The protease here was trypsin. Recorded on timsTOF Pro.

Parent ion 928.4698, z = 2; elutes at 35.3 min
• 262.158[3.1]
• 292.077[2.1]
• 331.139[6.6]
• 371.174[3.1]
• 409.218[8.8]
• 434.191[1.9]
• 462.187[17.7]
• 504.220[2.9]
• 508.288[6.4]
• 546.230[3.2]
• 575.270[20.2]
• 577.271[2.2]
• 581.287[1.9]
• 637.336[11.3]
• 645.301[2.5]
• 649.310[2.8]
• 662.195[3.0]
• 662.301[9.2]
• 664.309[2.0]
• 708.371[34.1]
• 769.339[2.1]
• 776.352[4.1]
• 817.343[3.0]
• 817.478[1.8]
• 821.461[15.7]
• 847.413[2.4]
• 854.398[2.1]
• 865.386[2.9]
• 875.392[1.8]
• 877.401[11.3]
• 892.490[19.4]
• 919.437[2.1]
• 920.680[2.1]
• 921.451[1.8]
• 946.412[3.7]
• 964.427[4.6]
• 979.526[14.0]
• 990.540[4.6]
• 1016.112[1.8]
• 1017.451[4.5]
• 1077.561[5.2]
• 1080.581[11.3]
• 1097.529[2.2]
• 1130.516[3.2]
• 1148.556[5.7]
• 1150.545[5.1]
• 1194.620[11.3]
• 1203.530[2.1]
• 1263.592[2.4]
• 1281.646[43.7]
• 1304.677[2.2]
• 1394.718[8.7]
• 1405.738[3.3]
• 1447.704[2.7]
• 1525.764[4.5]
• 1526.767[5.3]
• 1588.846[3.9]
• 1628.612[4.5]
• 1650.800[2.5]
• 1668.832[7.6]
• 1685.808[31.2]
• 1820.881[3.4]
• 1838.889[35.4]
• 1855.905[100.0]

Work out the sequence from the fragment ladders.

The precursor sits at m/z 928.4698 with charge 2+, so the neutral mass is 1854.925 Da.

From a start of water plus a proton (19.018), the y ions read from the C-terminal end:
y? 409.218: +390.200 = a gap of unknown composition
y? 508.288: +99.070 = V
y? 637.336: +129.048 = E
y? 708.371: +71.035 = A
y? 821.461: +113.090 = L/I
y? 892.490: +71.029 = A
y? 979.526: +87.036 = S
y? 1080.581: +101.055 = T
y? 1194.620: +114.039 = N
y? 1281.646: +87.026 = S
y? 1394.718: +113.072 = L/I
y? 1525.764: +131.046 = M
y? 1685.808: +160.044 = C(+57.02)
Delta mass, final y ion to intact peptide (MH+): 170.12 = tentatively A + V, or G + L/I, order unknown

b ladder, starting at 1.007 for a proton, read from the N-terminus:
b? 331.139: +330.132 = a gap of unknown composition
b? 462.187: +131.048 = M
b? 575.270: +113.083 = L/I
b? 662.301: +87.031 = S
b? 776.352: +114.051 = N
b? 877.401: +101.049 = T
b? 964.427: +87.026 = S
b? 1148.556: +184.129 = tentatively A + L/I, order unknown
b? 1447.704: +299.148 = tentatively L/I + W, order unknown
Final b -> MH+ less water: 390.22 = a gap of unknown composition

That gives [gap 170.12]C[+57.0215]MLSNTSALAEV[gap 390.200]; these steps do not settle the rest. L is written for L/I.

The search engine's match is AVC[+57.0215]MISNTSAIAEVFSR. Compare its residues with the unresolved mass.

170.12 = AV (calculated 170.106)
390.200 = FSR (calculated 390.202)
Total: 1854.897 Da calculated, 1854.925 Da from the precursor.

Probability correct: 0.90
Ion assignments:
ion	m/z
b3+	331.14
y3+	409.22
a4+	434.19
b4+	462.19
y4+	508.29
b5+	575.27
y5+	637.34
b6+	662.30
y6+	708.37
b7+	776.35
y7+	821.46
b8+	877.40
y8+	892.49
prec-H2O++	919.44
b9-H2O+	946.41
b9+	964.43
y9+	979.53
b10-H2O+	1017.45
y10+	1080.58
b11-H2O+	1130.52
b11+	1148.56
y11+	1194.62
y12+	1281.65
y13+	1394.72
b14+	1447.70
y14+	1525.76
y14+ isotope	1526.77
y15+	1685.81
prec+	1855.91